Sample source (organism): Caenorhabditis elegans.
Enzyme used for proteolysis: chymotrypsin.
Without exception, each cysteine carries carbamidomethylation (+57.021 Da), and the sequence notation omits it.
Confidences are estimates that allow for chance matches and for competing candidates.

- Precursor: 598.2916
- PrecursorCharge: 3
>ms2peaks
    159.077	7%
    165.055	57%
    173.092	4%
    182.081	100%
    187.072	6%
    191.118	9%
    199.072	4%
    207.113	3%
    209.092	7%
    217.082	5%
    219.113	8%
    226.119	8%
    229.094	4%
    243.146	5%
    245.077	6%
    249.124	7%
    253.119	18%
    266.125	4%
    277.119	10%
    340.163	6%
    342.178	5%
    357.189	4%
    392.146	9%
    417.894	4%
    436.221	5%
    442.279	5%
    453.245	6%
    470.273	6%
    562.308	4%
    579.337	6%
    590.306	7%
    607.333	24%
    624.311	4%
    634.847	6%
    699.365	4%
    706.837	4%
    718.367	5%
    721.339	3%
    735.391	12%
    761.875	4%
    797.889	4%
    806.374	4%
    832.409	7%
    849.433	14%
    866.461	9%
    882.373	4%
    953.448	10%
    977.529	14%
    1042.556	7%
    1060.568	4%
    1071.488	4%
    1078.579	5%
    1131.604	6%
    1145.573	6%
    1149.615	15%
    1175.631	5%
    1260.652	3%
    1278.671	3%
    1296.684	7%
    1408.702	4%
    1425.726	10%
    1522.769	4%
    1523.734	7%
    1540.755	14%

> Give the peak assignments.
182.081 (y1 +Y), 253.119 (y2 +A), 243.146 (b2 +KN), 357.189 (b3 +N), 470.273 (b4 +L), 607.333 (b5 +H), 735.391 (b6 +Q), 849.433 (b7 +N), 977.529 (b8 +K), 1078.579 (b9 +T), 1149.615 (b10 +A), 1296.684 (b11 +F), 1425.726 (b12 +E), 1540.755 (b13 +D), 226.119 (b2-NH3), 340.163 (b3-NH3), 453.245 (b4-NH3), 590.306 (b5-NH3), 718.367 (b6-NH3), 832.409 (b7-NH3), 1060.568 (b9-H2O), 1131.604 (b10-H2O), 1278.671 (b11-H2O), 1408.702 (b12-NH3), 1523.734 (b13-NH3), 761.875 (b13-H2O++), 797.889 (b14-NH3++), 442.279 (a4), 579.337 (a5), 159.077 (DA-CO internal), 173.092 (TA internal), 187.072 (DA internal), 191.118 (AF-CO internal), 217.082 (ED-CO internal), 219.113 (AF internal), 229.094 (NN internal), 245.077 (ED internal), 249.124 (FE-CO internal), 266.125 (HQ internal), 277.119 (FE internal), 342.178 (NNL internal), 392.146 (FED internal)

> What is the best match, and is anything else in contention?
KNNLHQNKTAFEDAY (confidence 0.99)

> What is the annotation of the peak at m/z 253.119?
m/z 253.119 is labelled y2, which refers to the last 2 residues (AY), charge 1+.

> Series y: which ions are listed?
y1 and y2.